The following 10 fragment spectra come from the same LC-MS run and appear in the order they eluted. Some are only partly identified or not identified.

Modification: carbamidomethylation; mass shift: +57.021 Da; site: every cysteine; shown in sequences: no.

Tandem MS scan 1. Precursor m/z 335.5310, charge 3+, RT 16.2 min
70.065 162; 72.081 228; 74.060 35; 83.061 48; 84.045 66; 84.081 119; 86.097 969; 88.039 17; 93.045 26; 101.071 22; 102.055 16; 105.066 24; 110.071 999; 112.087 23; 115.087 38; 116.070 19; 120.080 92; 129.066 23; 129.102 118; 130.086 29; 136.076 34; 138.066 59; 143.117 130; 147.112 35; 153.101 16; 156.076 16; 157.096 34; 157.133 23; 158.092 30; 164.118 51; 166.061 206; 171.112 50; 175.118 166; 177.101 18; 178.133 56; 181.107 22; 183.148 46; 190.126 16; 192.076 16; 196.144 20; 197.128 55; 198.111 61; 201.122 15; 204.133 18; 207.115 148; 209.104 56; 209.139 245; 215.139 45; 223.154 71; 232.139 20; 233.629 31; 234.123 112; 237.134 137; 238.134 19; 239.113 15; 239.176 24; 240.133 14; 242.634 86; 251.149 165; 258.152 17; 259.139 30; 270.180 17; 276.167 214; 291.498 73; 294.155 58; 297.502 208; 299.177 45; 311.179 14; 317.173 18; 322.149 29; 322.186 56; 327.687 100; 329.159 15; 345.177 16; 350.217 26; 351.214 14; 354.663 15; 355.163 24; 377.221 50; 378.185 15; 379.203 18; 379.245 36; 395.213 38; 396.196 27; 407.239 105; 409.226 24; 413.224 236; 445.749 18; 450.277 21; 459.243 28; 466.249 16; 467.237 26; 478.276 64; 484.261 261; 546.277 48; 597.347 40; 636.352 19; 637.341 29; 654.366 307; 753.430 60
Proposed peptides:
- IHVGIAHTR as its M+1 isotope [high, 99%]
Matched intensity: 75% | Stretches of unproven order: none
Fragment ions: 72.081 immonium V, 74.060 immonium T, 86.097 immonium L/I, 110.071 immonium H, 112.087 immonium R-NH3, 129.102 internal VG-CO, 143.117 internal GI-CO, 157.096 internal VG, 158.092 y1-NH3, 171.112 internal GI, 175.118 y1, 181.107 internal AH-CO, 198.111 y3-H2O(2+), 207.115 y3(2+), 209.104 internal AH, 209.139 internal HV-CO, 223.154 a2, 233.629 y4-H2O(2+), 234.123 y4-NH3(2+), 237.134 internal HV, 239.113 internal HT, 242.634 y4(2+), 251.149 b2, 258.152 y2-H2O, 259.139 y2-NH3, 270.180 internal VGI, 276.167 y2, 294.155 internal HVG, 297.502 y8(3+), 299.177 y5(2+), 322.186 internal IAH, 327.687 y6(2+), 350.217 b3, 377.221 y7(2+), 379.245 a4, 395.213 y3-H2O, 396.196 y3-NH3, 407.239 b4, 413.224 y3, 445.749 y8(2+), 466.249 y4-H2O, 467.237 y4-NH3, 484.261 y4, 597.347 y5, 636.352 y6-H2O, 637.341 y6-NH3, 654.366 y6, 753.430 y7

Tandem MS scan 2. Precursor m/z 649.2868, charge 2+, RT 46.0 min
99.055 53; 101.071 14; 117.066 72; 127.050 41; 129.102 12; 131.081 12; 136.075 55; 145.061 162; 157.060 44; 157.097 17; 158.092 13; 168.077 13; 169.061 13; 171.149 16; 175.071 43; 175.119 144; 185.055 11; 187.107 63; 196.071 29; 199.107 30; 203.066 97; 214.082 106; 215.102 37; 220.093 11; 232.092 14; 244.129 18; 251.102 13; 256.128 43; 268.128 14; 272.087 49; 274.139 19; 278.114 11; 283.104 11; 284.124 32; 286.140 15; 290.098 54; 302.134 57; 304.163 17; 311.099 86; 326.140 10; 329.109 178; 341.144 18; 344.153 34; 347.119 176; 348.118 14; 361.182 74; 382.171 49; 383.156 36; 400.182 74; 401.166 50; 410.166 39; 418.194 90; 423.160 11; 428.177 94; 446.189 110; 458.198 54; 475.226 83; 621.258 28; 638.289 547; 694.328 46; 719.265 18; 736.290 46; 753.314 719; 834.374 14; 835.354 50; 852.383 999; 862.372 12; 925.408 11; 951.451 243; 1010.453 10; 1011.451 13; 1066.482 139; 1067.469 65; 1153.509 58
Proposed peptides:
- GSSDVVDYNGER [medium, 75%]
Fragment ions: 117.066 a2, 127.050 b2-H2O, 136.075 immonium Y, 145.061 b2, 157.060 internal SS-H2O, 158.092 y1-NH3, 175.071 internal SS, 175.119 y1, 185.055 internal SD-H2O, 187.107 internal DV-CO, 203.066 internal SD, 214.082 b3-H2O, 215.102 internal DV, 232.092 b3, 272.087 internal SSD-H2O, 278.114 internal YN, 284.124 internal SDV-H2O, 290.098 internal SSD, 302.134 internal SDV, 304.163 y2, 329.109 b4-H2O, 344.153 y3-NH3, 347.119 b4, 361.182 y3, 418.194 a5, 428.177 b5-H2O, 446.189 b5, 458.198 y4-NH3, 475.226 y4, 621.258 y5-NH3, 638.289 y5, 736.290 y6-NH3, 753.314 y6, 834.374 y7-H2O, 835.354 y7-NH3, 852.383 y7, 951.451 y8, 1066.482 y9, 1153.509 y10

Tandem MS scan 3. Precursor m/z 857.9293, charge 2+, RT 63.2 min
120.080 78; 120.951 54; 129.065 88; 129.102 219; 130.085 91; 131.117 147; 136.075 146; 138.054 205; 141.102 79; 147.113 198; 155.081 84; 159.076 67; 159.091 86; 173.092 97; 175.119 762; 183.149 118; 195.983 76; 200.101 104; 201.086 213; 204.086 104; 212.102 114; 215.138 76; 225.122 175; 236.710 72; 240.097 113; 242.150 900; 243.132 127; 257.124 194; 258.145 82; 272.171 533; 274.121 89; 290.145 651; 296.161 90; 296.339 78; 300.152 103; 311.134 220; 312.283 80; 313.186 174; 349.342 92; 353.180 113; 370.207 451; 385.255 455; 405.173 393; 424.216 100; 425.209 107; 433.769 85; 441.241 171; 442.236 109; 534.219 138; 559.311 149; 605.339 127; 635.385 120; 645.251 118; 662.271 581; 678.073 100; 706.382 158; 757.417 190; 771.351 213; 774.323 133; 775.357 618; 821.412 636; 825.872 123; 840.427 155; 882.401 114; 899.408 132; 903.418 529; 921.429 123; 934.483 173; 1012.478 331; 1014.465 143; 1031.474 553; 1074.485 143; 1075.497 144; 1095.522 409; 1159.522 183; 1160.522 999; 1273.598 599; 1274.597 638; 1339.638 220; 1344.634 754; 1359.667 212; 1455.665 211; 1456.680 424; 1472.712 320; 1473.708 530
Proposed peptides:
- IQQALEQQIQEDDR as its M+1 isotope [high, 99%]
Matched intensity: 56% | Stretches of unproven order: I1-Q2
Fragment ions: 175.119 y1, 200.101 internal QA, 215.138 internal LE-CO, 225.122 b2-NH3, 242.150 b2, 243.132 internal LE, 257.124 internal QQ, 290.145 y2, 313.186 internal QAL, 353.180 b3-NH3, 370.207 b3, 405.173 y3, 424.216 b4-NH3, 441.241 b4, 534.219 y4, 645.251 y5-NH3, 662.271 y5, 775.357 y6, 903.418 y7, 1031.474 y8, 1160.522 y9, 1273.598 y10, 1274.597 y10 M+1, 1344.634 y11, 1455.665 y12-NH3, 1456.680 y12-NH3 M+1, 1472.712 y12, 1473.708 y12 M+1

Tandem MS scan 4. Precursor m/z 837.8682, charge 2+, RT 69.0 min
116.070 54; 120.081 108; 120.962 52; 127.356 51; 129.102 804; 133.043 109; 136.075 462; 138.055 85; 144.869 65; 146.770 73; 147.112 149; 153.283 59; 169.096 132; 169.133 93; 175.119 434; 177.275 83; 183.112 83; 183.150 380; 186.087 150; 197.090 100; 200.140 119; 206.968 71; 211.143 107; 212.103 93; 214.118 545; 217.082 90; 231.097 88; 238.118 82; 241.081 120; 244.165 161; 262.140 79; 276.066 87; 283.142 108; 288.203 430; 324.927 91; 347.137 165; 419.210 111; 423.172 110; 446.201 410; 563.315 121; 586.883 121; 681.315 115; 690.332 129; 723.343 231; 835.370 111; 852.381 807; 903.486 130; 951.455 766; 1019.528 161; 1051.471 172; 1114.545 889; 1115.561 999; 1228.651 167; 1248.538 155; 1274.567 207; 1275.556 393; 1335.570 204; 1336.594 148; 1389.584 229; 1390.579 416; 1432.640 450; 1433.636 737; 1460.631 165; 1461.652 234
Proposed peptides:
- VNADCYVECSSLTR as its M+1 isotope [high, 99%]
Matched intensity: 30% | Stretches of unproven order: V1-N2, D4-Y6, S10-T13
Fragment ions: 133.043 immonium C(cam), 136.075 immonium Y, 175.119 y1, 197.090 b2-NH3, 214.118 b2, 423.172 internal CYV, 563.315 y5, 723.343 y6, 835.370 y7-NH3, 852.381 y7, 951.455 y8, 1389.584 y11, 1390.579 y11 M+1

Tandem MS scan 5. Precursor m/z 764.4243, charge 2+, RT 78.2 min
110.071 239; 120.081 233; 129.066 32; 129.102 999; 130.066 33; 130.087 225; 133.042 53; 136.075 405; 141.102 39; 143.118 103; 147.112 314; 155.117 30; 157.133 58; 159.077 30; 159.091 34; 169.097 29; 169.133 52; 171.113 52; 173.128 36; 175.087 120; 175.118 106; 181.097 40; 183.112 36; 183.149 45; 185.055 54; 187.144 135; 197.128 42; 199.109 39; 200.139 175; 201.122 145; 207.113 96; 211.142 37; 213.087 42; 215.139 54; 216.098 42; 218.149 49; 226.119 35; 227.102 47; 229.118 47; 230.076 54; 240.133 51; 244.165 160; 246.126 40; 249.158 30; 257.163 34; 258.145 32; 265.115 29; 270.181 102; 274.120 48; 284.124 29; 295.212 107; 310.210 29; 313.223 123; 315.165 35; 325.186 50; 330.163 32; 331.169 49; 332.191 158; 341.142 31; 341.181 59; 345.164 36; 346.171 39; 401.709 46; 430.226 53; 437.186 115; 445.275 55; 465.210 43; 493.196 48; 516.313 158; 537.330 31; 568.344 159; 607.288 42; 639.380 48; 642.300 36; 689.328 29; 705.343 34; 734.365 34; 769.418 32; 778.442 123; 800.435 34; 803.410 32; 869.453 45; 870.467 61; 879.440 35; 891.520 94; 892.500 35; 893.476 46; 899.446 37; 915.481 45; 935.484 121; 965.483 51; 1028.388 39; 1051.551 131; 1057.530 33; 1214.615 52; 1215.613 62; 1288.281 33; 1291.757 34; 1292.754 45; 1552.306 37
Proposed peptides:
- AKLYCIYVAIGQK as its M+1 isotope [high, 99%]
Matched intensity: 44% | Stretches of unproven order: A1-K2, Y7-V8, G11-Q12
Fragment ions: 129.102 y1-H2O, 130.087 y1-NH3, 133.042 immonium C(cam), 136.075 immonium Y, 147.112 y1, 183.112 b2-NH3, 200.139 b2, 258.145 y2-NH3, 295.212 b3-H2O, 313.223 b3, 315.165 y3-NH3, 332.191 y3, 437.186 internal LYC, 445.275 y4, 516.313 y5, 778.442 y7, 891.520 y8, 1051.551 y9, 1214.615 y10, 1215.613 y10 M+1

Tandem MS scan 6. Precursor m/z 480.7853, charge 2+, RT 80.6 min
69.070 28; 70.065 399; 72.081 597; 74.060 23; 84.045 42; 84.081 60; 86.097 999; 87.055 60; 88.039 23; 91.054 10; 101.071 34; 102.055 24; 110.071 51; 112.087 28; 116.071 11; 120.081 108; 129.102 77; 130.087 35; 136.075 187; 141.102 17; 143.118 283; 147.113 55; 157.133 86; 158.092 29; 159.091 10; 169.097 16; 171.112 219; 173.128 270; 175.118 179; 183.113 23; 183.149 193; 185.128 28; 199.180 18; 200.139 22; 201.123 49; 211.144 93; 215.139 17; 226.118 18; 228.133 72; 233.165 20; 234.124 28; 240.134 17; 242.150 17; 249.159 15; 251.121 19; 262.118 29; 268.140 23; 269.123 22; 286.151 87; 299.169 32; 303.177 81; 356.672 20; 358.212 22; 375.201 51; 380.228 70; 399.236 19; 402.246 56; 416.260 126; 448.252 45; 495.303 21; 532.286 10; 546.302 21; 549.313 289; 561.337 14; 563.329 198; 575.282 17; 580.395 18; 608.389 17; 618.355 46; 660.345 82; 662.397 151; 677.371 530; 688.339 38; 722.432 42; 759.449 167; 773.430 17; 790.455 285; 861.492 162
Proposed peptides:
- SLPLFVQR as its M+1 isotope [fairly high, 90%]
Matched intensity: 56% | Stretches of unproven order: S1-L2
Fragment ions: 70.065 immonium P, 72.081 immonium V, 84.045 immonium Q-NH3, 86.097 immonium L/I, 101.071 immonium Q, 112.087 immonium R-NH3, 120.081 immonium F, 158.092 y1-NH3, 173.128 a2, 175.118 y1, 183.113 b2-H2O, 183.149 internal LP-CO, 200.139 internal VQ-CO, 201.123 b2, 211.144 internal LP, 228.133 internal VQ, 286.151 y2-NH3, 303.177 y2, 358.212 internal PLF, 375.201 internal FVQ, 380.228 y6(2+), 402.246 y3, 532.286 y4-NH3, 549.313 y4, 662.397 y5, 759.449 y6

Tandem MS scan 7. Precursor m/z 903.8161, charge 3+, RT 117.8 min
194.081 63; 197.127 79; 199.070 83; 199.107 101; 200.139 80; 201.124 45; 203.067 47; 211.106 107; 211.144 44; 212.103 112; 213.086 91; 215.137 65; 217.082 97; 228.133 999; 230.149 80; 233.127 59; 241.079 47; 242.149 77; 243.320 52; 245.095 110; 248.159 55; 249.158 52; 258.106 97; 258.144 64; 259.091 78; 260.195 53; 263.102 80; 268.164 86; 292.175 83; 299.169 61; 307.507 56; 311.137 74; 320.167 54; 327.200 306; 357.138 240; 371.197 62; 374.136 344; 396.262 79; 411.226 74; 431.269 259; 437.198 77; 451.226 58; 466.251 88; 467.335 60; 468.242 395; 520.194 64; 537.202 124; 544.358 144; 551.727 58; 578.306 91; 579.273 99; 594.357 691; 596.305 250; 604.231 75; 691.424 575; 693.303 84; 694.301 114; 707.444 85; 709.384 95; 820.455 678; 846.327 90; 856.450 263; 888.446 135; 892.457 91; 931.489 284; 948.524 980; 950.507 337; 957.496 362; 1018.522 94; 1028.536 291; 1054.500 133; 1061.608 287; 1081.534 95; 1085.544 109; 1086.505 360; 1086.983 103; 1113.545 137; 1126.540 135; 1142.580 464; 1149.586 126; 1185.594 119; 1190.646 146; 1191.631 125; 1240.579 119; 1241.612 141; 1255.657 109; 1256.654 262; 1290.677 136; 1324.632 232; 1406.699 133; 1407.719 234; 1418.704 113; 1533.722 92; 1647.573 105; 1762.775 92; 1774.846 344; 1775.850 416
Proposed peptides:
- VQIPTKPGIPGSDYINATFLQGYTK as its M+1 isotope [high, 99%]
Matched intensity: 40% | Stretches of unproven order: V1-Q2, I3-T5, K6-I9, P10-D13, T24-K25
Fragment ions: 200.139 a2, 211.106 b2-NH3, 228.133 b2, 230.149 y2-H2O, 248.159 y2, 268.164 internal PGI, 299.169 internal INA, 327.200 internal PTK, 357.138 internal PGSD, 411.226 y3, 468.242 y4, 579.273 y5-NH3, 594.357 internal PTKPGI, 596.305 y5, 709.384 y6, 856.450 y7, 957.496 y8, 1028.536 y9, 1085.544 y20(2+), 1142.580 y10, 1149.586 b22(2+), 1255.657 y11, 1256.654 y11 M+1, 1290.677 b13, 1418.704 y12, 1774.846 y16, 1775.850 y16 M+1

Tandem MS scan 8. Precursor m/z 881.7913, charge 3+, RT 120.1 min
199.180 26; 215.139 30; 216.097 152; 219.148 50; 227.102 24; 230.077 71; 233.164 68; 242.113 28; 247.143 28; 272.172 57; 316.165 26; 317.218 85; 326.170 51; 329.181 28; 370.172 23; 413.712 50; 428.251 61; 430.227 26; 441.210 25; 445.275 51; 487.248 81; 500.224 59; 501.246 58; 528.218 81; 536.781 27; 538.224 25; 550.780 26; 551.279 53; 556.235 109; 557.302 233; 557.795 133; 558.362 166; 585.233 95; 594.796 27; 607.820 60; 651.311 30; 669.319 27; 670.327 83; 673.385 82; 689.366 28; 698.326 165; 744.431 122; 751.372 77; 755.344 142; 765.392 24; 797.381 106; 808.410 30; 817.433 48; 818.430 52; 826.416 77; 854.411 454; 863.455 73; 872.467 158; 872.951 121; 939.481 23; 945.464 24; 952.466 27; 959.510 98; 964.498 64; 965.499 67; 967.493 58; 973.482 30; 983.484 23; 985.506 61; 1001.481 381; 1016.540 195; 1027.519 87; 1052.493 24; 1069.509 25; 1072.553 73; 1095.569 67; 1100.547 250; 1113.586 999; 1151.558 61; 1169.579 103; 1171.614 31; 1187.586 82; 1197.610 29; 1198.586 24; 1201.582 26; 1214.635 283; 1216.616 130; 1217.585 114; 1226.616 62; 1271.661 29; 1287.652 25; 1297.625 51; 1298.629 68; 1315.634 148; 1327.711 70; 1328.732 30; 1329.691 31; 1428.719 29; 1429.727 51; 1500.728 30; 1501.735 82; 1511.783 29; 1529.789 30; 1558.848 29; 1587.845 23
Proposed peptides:
- GGFEHGIGVFVSQITPGSQADLQGLK as its M+1 isotope [high, 99%]
Matched intensity: 73% | Stretches of unproven order: G1-H5, G24-K26
Fragment ions: 215.139 internal IT, 216.097 internal SQ, 219.148 internal VF-CO, 242.113 internal PGS, 247.143 internal VF, 317.218 y3, 329.181 internal SQI, 370.172 internal PGSQ, 428.251 y4-NH3, 430.227 internal SQIT, 441.210 internal PGSQA, 445.275 y4, 500.224 a5, 501.246 b10(2+), 528.218 b5, 550.780 b11(2+), 551.279 b11(2+) M+1, 556.235 internal PGSQAD, 557.302 y11(2+), 558.362 y5, 585.233 b6, 607.820 y12(2+), 670.327 a7, 673.385 y6, 698.326 b7, 744.431 y7, 755.344 b8, 765.392 b15(2+), 826.416 a9, 854.411 b9, 872.467 y8, 959.510 y9, 964.498 y19-NH3(2+), 973.482 a10, 983.484 b10-H2O, 985.506 b20(2+), 1001.481 b10, 1016.540 y10, 1072.553 a11, 1095.569 y11-H2O, 1100.547 b11, 1113.586 y11, 1169.579 b12-H2O, 1187.586 b12, 1197.610 y12-NH3, 1214.635 y12, 1287.652 a13, 1297.625 b13-H2O, 1298.629 b13-NH3, 1315.634 b13, 1327.711 y13, 1428.719 b14, 1429.727 b14 M+1, 1511.783 b15-H2O, 1529.789 b15

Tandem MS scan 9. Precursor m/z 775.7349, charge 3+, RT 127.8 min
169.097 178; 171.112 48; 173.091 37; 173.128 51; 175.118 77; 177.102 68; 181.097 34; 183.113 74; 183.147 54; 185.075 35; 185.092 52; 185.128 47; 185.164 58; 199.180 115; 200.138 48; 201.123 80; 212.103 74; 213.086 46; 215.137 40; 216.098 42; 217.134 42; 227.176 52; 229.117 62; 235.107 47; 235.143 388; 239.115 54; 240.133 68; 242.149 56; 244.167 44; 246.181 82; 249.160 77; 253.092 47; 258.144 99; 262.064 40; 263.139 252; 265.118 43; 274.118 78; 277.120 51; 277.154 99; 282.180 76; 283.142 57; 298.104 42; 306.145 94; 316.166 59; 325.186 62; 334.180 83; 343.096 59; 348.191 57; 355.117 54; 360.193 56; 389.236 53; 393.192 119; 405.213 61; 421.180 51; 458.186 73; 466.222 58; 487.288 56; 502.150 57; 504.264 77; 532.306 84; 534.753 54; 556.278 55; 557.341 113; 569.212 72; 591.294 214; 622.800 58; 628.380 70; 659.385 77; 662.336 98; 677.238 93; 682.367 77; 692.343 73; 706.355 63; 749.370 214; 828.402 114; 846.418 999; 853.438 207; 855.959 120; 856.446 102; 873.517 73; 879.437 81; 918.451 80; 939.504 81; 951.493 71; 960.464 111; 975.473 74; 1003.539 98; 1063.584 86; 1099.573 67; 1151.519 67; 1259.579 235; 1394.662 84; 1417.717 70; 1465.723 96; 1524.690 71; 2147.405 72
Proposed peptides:
- YVAAYLLASLGGNANPSASDLEK as its M+1 isotope [high, 99%]
Matched intensity: 40% | Stretches of unproven order: Y1-V2, Y5-L10, G11-A14, L21-K23
Fragment ions: 235.143 a2, 242.149 internal VAA, 258.144 y2-H2O, 263.139 b2, 283.142 internal ANP, 306.145 internal AAY, 316.166 b3-H2O, 334.180 b3, 348.191 internal AYL, 389.236 y3, 405.213 b4, 458.186 internal PSASD, 504.264 y4, 591.294 y5, 662.336 y6, 749.370 y7, 828.402 y8-H2O, 846.418 y8, 951.493 y19-H2O(2+), 960.464 y9, 1259.579 y13

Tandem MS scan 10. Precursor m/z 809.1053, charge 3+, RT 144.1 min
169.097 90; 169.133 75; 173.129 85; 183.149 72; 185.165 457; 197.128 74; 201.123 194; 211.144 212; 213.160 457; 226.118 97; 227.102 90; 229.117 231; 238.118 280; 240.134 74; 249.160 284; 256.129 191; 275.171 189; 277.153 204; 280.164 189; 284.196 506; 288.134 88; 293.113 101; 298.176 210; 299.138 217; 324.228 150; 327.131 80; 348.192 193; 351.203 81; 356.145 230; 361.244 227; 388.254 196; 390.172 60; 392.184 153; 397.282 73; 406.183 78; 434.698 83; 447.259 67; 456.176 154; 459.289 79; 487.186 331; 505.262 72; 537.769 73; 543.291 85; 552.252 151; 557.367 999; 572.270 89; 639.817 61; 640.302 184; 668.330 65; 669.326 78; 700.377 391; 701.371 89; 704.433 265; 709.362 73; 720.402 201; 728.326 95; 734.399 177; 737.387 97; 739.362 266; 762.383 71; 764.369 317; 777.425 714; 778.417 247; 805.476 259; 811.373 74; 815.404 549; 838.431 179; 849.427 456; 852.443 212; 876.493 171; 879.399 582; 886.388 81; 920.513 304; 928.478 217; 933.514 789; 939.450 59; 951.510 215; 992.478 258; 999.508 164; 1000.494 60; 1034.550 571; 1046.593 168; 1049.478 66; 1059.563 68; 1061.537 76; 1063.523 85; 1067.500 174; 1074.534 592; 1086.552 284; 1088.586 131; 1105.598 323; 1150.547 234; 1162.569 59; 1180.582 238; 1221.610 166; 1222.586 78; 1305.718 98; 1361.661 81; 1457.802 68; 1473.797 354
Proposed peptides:
- VIALYYEVPASLANDTFPVTLK as its M+1 isotope [high, 99%]
Matched intensity: 39% | Stretches of unproven order: V1-I2, Y5-E7, P9-A10, S11-L12, P18-V19, T20-K22
Fragment ions: 185.165 a2, 213.160 b2, 238.118 internal PAS-H2O, 256.129 internal PAS, 280.164 internal PVT-H2O, 284.196 b3, 298.176 internal PVT, 348.192 internal ALY, 361.244 y3, 392.184 internal YEV, 397.282 b4, 456.176 internal YYE, 557.367 y5, 704.433 y6, 737.387 y14(2+), 778.417 y15-NH3(2+), 805.476 y7, 852.443 b7, 920.513 y8, 933.514 b8-H2O, 951.510 b8, 1034.550 y9, 1105.598 y10, 1305.718 y12, 1473.797 y14

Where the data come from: Derived from Mytilus edulis. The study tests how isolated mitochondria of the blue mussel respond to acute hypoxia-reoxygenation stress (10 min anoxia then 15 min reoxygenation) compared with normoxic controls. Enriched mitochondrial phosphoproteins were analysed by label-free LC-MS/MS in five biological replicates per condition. Conditions of this sample: material: digestive gland mitochondria; extract: phosphoprotein enrichment; treatment: hypoxia-reoxygenation (10 min anoxia, 15 min reoxygenation). Digestion enzyme: trypsin. The instrument was Q Exactive.